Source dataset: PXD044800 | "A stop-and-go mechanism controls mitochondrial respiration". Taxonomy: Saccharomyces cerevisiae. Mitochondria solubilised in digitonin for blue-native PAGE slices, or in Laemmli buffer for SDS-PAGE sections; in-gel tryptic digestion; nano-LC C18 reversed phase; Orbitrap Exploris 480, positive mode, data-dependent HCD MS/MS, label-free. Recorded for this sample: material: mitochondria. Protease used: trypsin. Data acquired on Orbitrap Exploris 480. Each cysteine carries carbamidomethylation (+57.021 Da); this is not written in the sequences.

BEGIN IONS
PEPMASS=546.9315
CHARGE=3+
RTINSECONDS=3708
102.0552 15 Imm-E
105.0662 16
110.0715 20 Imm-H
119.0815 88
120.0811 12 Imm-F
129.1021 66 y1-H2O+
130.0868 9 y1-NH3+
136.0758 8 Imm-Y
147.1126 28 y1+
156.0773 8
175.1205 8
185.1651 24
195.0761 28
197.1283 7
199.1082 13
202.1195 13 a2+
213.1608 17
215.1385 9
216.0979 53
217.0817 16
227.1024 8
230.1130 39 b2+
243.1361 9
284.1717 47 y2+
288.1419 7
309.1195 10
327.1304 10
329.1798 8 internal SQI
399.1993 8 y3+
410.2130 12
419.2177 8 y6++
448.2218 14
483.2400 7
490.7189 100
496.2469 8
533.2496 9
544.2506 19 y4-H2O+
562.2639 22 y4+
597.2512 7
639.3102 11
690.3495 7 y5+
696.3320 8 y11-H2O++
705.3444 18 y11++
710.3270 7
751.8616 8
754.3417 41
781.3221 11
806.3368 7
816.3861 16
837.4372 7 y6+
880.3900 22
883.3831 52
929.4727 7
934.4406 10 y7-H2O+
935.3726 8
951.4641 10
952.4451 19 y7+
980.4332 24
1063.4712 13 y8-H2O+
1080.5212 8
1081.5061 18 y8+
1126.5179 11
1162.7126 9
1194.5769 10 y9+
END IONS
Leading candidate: TQSQIEDFKYN(+0.98)HK (near certain)
Modified residues: deamidation on N11 | Molecular formula: C72H107N19O25 | Theoretical neutral mass: 1637.7686 Da | Mass error: +2.5 ppm | Matched intensity: 37% | Protein match: External NADH-ubiquinone oxidoreductase 1, mitochondrial (NDE1, P40215) | Location: 482-494 | Taxon: Saccharomyces cerevisiae | Observed mass: 1637.773 Da